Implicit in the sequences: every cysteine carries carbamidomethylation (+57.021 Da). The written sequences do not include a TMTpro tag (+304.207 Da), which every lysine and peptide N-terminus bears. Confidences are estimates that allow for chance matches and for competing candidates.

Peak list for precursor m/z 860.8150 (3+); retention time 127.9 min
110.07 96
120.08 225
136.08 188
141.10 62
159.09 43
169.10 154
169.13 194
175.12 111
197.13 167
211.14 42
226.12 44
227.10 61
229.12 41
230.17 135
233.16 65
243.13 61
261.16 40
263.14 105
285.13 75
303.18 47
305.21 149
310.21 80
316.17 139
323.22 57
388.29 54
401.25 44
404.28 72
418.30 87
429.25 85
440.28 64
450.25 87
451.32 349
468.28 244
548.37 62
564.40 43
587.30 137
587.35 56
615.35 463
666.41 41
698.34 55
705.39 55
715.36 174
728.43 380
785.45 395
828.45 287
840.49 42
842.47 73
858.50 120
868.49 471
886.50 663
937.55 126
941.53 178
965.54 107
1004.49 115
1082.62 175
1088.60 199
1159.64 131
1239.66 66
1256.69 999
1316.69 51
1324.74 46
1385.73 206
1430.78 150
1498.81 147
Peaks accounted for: 175.12 y1+, 303.18 y3+, 450.25 y4+, 587.30 y5+, 715.36 y6+, 828.45 y7+, 941.53 y8+, 1088.60 y9+, 1159.64 y10+, 1256.69 y11+, 1385.73 y12+, 1498.81 y13+, 468.28 b1+, 615.35 b2+, 728.43 b3+, 785.45 b4+, 886.50 b5+, 1082.62 b7+, 1324.74 b9+, 698.34 y6-NH3+, 1239.66 y11-NH3+, 868.49 b5-H2O+, 965.54 b6-H2O+, 440.28 a1+, 587.35 a2+, 858.50 a5+, 141.10 int(PA-CO), 169.10 int(PA), 169.13 int(PV-CO), 197.13 int(PV), 227.10 int(EP), 233.16 int(FL-CO), 243.13 int(LE), 261.16 int(FL), 285.13 int(HF), 310.21 int(PVL), 316.17 int(PAF), 429.25 int(PAFI), 110.07 immonium H, 120.08 immonium F, 136.08 immonium Y, 305.21 intact tag
Best hit: YFLGTPVLEPAFIIQHFAGR, probability 99%
Modified residues: only the fixed ones | Calculated mass: 2579.4225 Da | Precursor error: +0.3 ppm | Share of listed intensity explained: 81% | Cleavages seen: 17 of 19 | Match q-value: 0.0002 | Protein: Unconventional myosin-IXb (Myo9b, Q9QY06) | Organism: Mus musculus | Neutral mass: 2579.423 Da | Residues whose order the peaks leave open: P6-V7, A18-G19

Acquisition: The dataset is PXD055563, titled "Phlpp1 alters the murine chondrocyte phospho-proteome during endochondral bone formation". Biological source: Mus musculus. Sample details: material: chondrocytes; extract: total protein (unenriched); fraction: 03. Proteins were digested with trypsin. Spectra were acquired on Orbitrap Fusion Lumos.